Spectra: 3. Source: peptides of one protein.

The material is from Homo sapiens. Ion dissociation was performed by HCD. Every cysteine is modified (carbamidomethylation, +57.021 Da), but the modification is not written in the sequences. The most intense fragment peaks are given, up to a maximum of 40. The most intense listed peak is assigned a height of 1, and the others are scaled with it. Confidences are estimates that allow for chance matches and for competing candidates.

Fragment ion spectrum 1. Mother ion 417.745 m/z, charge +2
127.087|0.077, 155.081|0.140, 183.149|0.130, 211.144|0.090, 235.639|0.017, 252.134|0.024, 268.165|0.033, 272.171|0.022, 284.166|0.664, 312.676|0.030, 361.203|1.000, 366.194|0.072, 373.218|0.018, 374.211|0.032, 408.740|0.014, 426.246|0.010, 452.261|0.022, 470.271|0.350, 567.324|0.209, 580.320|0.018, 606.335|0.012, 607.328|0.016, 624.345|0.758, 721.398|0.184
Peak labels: y7++ 361.20, y6 624.35, y5++ 284.17, y4 470.27, y5 567.32, y7 721.40, internal-PG 155.08, a2 183.15, b2 211.14, internal-PG-CO 127.09, b3 268.17, y6++ 312.68, internal-PGP 252.13, y2 272.17, y4-H2O 452.26, y3 373.22, y4++ 235.64, prec-H2O++ 408.74, y6-H2O 606.34
Best hit: LPGPPTPR
Est. probability: 99%
Alternative assignments: none

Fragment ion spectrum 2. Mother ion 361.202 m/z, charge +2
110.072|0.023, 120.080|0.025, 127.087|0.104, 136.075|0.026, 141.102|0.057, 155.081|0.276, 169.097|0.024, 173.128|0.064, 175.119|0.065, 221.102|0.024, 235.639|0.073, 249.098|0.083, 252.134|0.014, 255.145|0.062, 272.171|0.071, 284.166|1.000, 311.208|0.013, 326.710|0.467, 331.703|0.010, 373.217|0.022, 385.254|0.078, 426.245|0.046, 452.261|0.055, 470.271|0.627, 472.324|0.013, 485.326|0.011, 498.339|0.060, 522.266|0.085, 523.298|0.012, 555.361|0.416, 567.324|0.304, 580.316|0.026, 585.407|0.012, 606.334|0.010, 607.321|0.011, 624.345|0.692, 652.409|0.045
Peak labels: y5++ 284.17, y6 624.35, y4 470.27, y5 567.32, b2 155.08, a2 127.09, y4++ 235.64, y2 272.17, y1 175.12, y2-NH3 255.15, y4-H2O 452.26, y3 373.22, b3 252.13, y6-NH3 607.32, y6-H2O 606.33
Best hit: PGPPTPR
Est. probability: 99%
Alternative assignments: none

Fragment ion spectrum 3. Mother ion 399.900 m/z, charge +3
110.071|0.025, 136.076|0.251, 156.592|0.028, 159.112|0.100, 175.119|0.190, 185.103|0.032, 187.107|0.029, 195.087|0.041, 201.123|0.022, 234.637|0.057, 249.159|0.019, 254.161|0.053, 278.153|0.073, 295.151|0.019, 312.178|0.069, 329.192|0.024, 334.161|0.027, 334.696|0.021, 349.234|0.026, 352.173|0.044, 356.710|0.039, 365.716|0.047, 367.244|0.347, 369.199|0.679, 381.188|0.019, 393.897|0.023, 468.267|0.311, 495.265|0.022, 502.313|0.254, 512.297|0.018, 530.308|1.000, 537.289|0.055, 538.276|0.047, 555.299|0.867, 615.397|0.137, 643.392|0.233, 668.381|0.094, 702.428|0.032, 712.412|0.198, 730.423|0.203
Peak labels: b4 530.31, y5 555.30, y3 369.20, b3 367.24, y4 468.27, a4 502.31, imm(Y) 136.08, b5 643.39, b6 730.42, b6-H2O 712.41, y1 175.12, a5 615.40, internal-SV-CO 159.11, y6 668.38, y5++ 278.15, y2 312.18, y4++ 234.64, y5-H2O 537.29, b2 254.16, y5-NH3 538.28, b6++ 365.72, y3-NH3 352.17, internal-GH 195.09, b6-H2O++ 356.71, a6 702.43, y3++ 185.10, internal-SV 187.11, y2++ 156.59, b3-H2O 349.23, imm(H) 110.07, prec-H2O+++ 393.90, internal-IS 201.12, y6++ 334.70, y2-NH3 295.15, internal-SVGH 381.19
Best hit: RPLYISVGHR
Est. probability: 99%
Alternative assignments: none

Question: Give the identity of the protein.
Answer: Endonuclease V (ENDOV, Q8N8Q3).

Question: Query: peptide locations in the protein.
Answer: RPLYISVGHR (205-214), LPGPPTPR (253-260), PGPPTPR (254-260).

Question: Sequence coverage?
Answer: 6% coverage, from 18 of 282 residues.